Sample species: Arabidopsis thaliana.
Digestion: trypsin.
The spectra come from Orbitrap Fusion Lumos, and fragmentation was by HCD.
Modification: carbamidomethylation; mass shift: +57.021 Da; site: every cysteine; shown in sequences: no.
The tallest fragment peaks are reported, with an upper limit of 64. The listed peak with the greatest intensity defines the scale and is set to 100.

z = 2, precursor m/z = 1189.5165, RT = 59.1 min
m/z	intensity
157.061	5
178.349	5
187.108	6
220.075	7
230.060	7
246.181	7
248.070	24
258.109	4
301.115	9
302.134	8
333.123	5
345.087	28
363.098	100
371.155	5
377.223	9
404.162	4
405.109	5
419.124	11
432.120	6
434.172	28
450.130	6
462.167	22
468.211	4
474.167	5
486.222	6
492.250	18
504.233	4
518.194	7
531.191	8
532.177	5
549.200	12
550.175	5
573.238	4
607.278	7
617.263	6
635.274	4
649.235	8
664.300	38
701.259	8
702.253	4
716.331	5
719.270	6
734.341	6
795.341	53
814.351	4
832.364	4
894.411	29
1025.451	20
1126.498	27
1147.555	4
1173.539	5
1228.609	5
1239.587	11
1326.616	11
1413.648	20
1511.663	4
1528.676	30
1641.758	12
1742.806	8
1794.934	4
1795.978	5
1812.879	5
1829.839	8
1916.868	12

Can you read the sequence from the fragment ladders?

The precursor sits at m/z 1189.5165 with charge 2+, so the neutral mass is 2377.018 Da.

Reading the y ions from the C-terminus, with water plus a proton (19.018) as the start:
y2 246.181: +227.163 = perhaps K + V (order unknown)
y3 377.223: +131.042 = M
y4 492.250: +115.027 = D
y5 607.278: +115.028 = D
y6 664.300: +57.022 = G
y7 795.341: +131.041 = M
y8 894.411: +99.070 = V
y9 1025.451: +131.040 = M
y10 1126.498: +101.047 = T
y11 1239.587: +113.089 = L/I
y12 1326.616: +87.029 = S
y13 1413.648: +87.032 = S
y14 1528.676: +115.028 = D
y15 1641.758: +113.082 = L/I
y16 1742.806: +101.048 = T
y17 1829.839: +87.033 = S
y18 1916.868: +87.029 = S
Between the last y ion and the whole peptide (MH+): 461.16 = a gap, left open

b series, N-terminal end first, starting from the mass of a proton (1.007):
b2 248.070: +247.063 = perhaps C(+57.02) + S (order unknown)
b3 363.098: +115.028 = D
b4 462.167: +99.069 = V
b5 549.200: +87.033 = S

From these steps alone: [247.063]DVSSTLDSSLTMVMGDDM[227.163]. Read L as L or I.

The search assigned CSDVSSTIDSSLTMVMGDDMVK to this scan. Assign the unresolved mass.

- C[Carbamidomethyl]S: calculated 247.063, observed 247.063
- VK: calculated 227.163, observed 227.163
Total: 2377.016 Da calculated, 2377.018 Da from the precursor.

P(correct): 99%
Peaks accounted for: 187.11 is internal-VS, 220.08 is a2, 230.06 is b2-18, 246.18 is y2, 248.07 is b2, 302.13 is internal-SDV, 345.09 is b3-18, 363.10 is b3, 377.22 is y3, 419.12 is internal-MGDD, 434.17 is a4, 462.17 is b4, 492.25 is y4, 531.19 is b5-18, 549.20 is b5, 607.28 is y5, 664.30 is y6, 719.27 is b7-18, 795.34 is y7, 894.41 is y8, 1025.45 is y9, 1126.50 is y10, 1239.59 is y11, 1326.62 is y12, 1413.65 is y13, 1528.68 is y14, 1641.76 is y15, 1742.81 is y16, 1829.84 is y17, 1916.87 is y18